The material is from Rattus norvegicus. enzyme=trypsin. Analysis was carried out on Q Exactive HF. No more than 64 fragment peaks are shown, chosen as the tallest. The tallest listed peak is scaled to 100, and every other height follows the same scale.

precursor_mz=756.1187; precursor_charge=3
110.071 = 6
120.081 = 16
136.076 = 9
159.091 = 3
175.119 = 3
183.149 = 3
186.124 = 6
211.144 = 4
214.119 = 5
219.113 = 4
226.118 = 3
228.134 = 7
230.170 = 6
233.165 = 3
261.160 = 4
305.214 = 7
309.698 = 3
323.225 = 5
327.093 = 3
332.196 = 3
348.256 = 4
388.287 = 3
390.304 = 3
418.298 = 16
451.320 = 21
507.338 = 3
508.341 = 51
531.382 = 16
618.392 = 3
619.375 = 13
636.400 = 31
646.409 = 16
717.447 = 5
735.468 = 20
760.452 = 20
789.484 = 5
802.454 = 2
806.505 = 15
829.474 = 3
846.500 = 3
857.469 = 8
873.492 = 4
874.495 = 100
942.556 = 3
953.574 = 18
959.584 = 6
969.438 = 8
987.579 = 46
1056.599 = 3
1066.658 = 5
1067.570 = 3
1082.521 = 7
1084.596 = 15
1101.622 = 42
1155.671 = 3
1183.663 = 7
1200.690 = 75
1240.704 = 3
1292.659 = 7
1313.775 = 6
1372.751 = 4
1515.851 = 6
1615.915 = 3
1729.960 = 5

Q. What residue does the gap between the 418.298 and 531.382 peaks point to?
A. The separation is 113.084, consistent with leucine or isoleucine (L/I) at residue mass 113.084.

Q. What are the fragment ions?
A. 451.320 = y1 +K[TMTpro], 508.341 = y2 +G, 636.400 = y3 +Q, 735.468 = y4 +V, 806.505 = y5 +A, 953.574 = y6 +F, 1066.658 = y7 +I, 418.298 = b1 +[TMTpro]-L, 531.382 = b2 +I, 646.409 = b3 +D, 760.452 = b4 +N, 874.495 = b5 +N, 987.579 = b6 +I, 1101.622 = b7 +N, 1200.690 = b8 +V, 1313.775 = b9 +I, 618.392 = y3-18, 619.375 = y3-17, 789.484 = y5-17, 802.454 = y12-17(2+), 857.469 = b5-17, 1084.596 = b7-17, 1183.663 = b8-17, 390.304 = a1, 846.500 = a5, 959.584 = a6, 186.124 = NV-28 internal, 214.119 = NV internal, 219.113 = FA internal, 228.134 = NI internal, 233.165 = IF-28 internal, 261.160 = IF internal, 332.196 = IFA internal, 120.081 = imm F, 305.214 = tag ion

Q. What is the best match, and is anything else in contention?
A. [TMTpro]-LIDNNINVIFAVQGK[TMTpro]
Reliability: 0.99

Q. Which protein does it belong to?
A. Integrin beta (Itgb8, A0ABK0L719), residues 332 to 346.